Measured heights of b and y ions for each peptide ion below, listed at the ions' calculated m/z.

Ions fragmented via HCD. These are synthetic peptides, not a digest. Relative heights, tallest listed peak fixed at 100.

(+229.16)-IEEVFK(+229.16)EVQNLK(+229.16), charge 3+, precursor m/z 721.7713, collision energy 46
343.254 | 44 b(1);
376.276 | 60 y(1);
472.297 | 55 b(2);
489.360 | 29 y(2);
601.339 | 100 b(3);
602.871 | 15 b(6)^2;
603.403 | 31 y(3);
667.392 | 25 b(7)^2;
700.408 | 48 b(4);
716.926 | 9 b(8)^2;
731.461 | 20 y(4);
732.453 | 8 y(8)^2;
780.956 | 6 b(9)^2;
781.987 | 3 y(9)^2;
830.530 | 14 y(5);
837.977 | 8 b(10)^2;
847.476 | 28 b(5);
959.572 | 13 y(6)

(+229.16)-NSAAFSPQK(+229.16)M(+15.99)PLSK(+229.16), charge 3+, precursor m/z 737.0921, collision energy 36
337.226 | 2 y(4)^2;
344.213 | 28 b(1);
376.276 | 28 y(1);
431.245 | 24 b(2);
463.308 | 30 y(2);
502.282 | 28 b(3);
573.319 | 45 b(4);
576.392 | 7 y(3);
673.445 | 100 y(4);
695.398 | 64 b(9)^2;
701.928 | 11 y(8)^2;
720.388 | 39 b(5);
745.444 | 5 y(9)^2;
768.916 | 13 b(10)^2;
807.420 | 53 b(6);
817.442 | 4 b(11)^2;
818.978 | 4 y(10)^2;
820.480 | 6 y(5);
873.984 | 3 b(12)^2;
890.016 | 3 y(12)^2;
917.500 | 6 b(13)^2;
933.532 | 5 y(13)^2;
1032.531 | 14 b(8);
1389.789 | 3 b(9);
1833.993 | 6 b(13)

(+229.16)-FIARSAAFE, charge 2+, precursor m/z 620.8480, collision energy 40
148.060 | 52 y(1);
295.129 | 100 y(2);
359.234 | 68 b(4)^2;
366.166 | 6 y(3);
377.239 | 89 b(1);
402.750 | 25 b(5)^2;
438.269 | 28 b(6)^2;
473.787 | 48 b(7)^2;
490.323 | 86 b(2);
547.321 | 20 b(8)^2;
561.360 | 65 b(3);
680.336 | 8 y(6);
751.373 | 36 y(7);
864.457 | 60 y(8);
875.530 | 13 b(6);
946.567 | 9 b(7)

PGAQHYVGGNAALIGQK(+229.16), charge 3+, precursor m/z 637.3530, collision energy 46
155.081 | 6 b(2);
226.119 | 7 b(3);
246.122 | 2 b(5)^2;
327.653 | 13 b(6)^2;
354.177 | 13 b(4);
376.276 | 69 y(1);
377.188 | 9 b(7)^2;
405.698 | 4 b(8)^2;
434.209 | 7 b(9)^2;
491.236 | 72 b(5);
504.334 | 22 y(2);
526.749 | 16 b(11)^2;
561.356 | 100 y(3);
562.268 | 4 b(12)^2;
654.299 | 24 b(6);
674.440 | 27 y(4);
753.368 | 16 b(7);
787.524 | 6 y(5);
810.389 | 4 b(8);
858.561 | 2 y(6);
867.411 | 9 b(9);
981.454 | 9 b(10);
1052.491 | 4 b(11);
1123.528 | 4 b(12)

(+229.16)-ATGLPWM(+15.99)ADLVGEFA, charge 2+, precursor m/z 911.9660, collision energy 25
237.123 | 24 y(2);
301.207 | 3 b(1);
366.166 | 1 y(3);
402.255 | 3 b(2);
423.187 | 4 y(4);
459.276 | 3 b(3);
522.256 | 5 y(5);
572.361 | 100 b(4);
635.340 | 1 y(6);
669.413 | 2 b(5);
855.493 | 10 b(6);
1002.528 | 7 b(7);
1073.565 | 4 b(8);
1188.592 | 14 b(9);
1251.571 | 2 y(11);
1301.676 | 10 b(10);
1400.745 | 8 b(11);
1457.766 | 2 b(12);
1586.809 | 2 b(13)

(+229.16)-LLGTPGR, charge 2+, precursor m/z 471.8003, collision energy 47
175.119 | 100 y(1);
232.140 | 5 y(2);
329.193 | 44 y(3);
343.254 | 74 b(1);
430.241 | 2 y(4);
456.338 | 27 b(2);
487.262 | 10 y(5);
513.360 | 46 b(3);
600.346 | 11 y(6);
614.407 | 14 b(4)

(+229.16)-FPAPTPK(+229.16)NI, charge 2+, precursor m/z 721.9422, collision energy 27
377.239 | 100 b(1);
449.782 | 7 y(6)^2;
474.291 | 2 b(2);
485.300 | 1 y(7)^2;
533.827 | 17 y(8)^2;
545.328 | 14 b(3);
599.373 | 7 b(7)^2;
656.395 | 9 b(8)^2;
700.456 | 17 y(4);
743.429 | 6 b(5);
898.556 | 15 y(6);
969.593 | 2 y(7);
1066.646 | 52 y(8)

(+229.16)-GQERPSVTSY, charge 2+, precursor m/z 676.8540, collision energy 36
182.081 | 65 y(1);
269.113 | 70 y(2);
287.192 | 33 b(1);
370.161 | 15 y(3);
415.250 | 46 b(2);
442.743 | 30 b(6)^2;
492.277 | 24 b(7)^2;
542.801 | 54 b(8)^2;
544.293 | 100 b(3);
586.317 | 100 b(9)^2;
653.314 | 46 y(6);
700.394 | 30 b(4);
809.415 | 76 y(7);
983.547 | 15 b(7);
1084.595 | 11 b(8)

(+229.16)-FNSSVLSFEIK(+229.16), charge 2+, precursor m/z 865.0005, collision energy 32
376.276 | 100 y(1);
377.239 | 43 b(1);
489.360 | 68 y(2);
491.282 | 35 b(2);
578.314 | 24 b(3);
618.402 | 32 y(3);
665.346 | 46 b(4);
764.414 | 65 b(5);
765.471 | 35 y(4);
852.503 | 62 y(5);
877.498 | 54 b(6);
964.530 | 33 b(7);
965.587 | 57 y(6);
1064.655 | 14 y(7);
1111.599 | 12 b(8);
1151.687 | 17 y(8);
1238.719 | 16 y(9);
1240.641 | 45 b(9);
1352.762 | 22 y(10);
1353.725 | 36 b(10)

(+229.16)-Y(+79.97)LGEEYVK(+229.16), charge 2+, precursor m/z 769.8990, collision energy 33
376.276 | 100 y(1);
473.200 | 56 b(1);
475.344 | 33 y(2);
586.284 | 25 b(2);
638.407 | 38 y(3);
643.305 | 12 b(3);
767.450 | 29 y(4);
772.348 | 30 b(4);
896.493 | 9 y(5);
901.391 | 32 b(5);
953.514 | 33 y(6);
1064.454 | 23 b(6);
1066.598 | 31 y(7);
1163.522 | 28 b(7)

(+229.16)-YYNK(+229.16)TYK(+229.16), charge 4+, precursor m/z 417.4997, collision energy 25
270.173 | 2 y(2)^2;
320.697 | 2 y(3)^2;
376.276 | 100 y(1);
393.234 | 3 b(1);
499.326 | 37 y(4)^2;
514.302 | 28 b(4)^2;
539.339 | 98 y(2);
556.347 | 79 y(5)^2;
564.826 | 15 b(5)^2;
640.387 | 92 y(3)

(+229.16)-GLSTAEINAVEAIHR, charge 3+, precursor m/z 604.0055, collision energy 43
156.593 | 2 y(2)^2;
175.119 | 64 y(1);
287.192 | 16 b(1);
312.178 | 22 y(2);
400.276 | 28 b(2);
425.262 | 12 y(3);
487.308 | 29 b(3);
496.299 | 41 y(4);
588.355 | 65 b(4);
625.342 | 46 y(5);
659.393 | 73 b(5);
724.410 | 23 y(6);
788.435 | 100 b(6);
795.447 | 16 y(7);
901.519 | 7 b(7);
909.490 | 17 y(8);
1015.562 | 3 b(8);
1022.574 | 2 y(9);
1086.599 | 1 b(9)

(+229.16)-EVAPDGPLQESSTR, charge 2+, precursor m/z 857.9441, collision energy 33
175.119 | 8 y(1);
359.213 | 42 b(1);
450.231 | 15 y(4);
458.281 | 41 b(2);
529.318 | 52 b(3);
579.273 | 3 y(5);
593.789 | 3 y(11)^2;
707.332 | 3 y(6);
741.398 | 55 b(5);
798.419 | 12 b(6);
917.469 | 5 y(8);
974.490 | 100 y(9);
1008.556 | 5 b(8);
1089.517 | 5 y(10);
1136.615 | 3 b(9);
1186.570 | 38 y(11);
1257.607 | 17 y(12);
1265.657 | 3 b(10);
1356.675 | 12 y(13)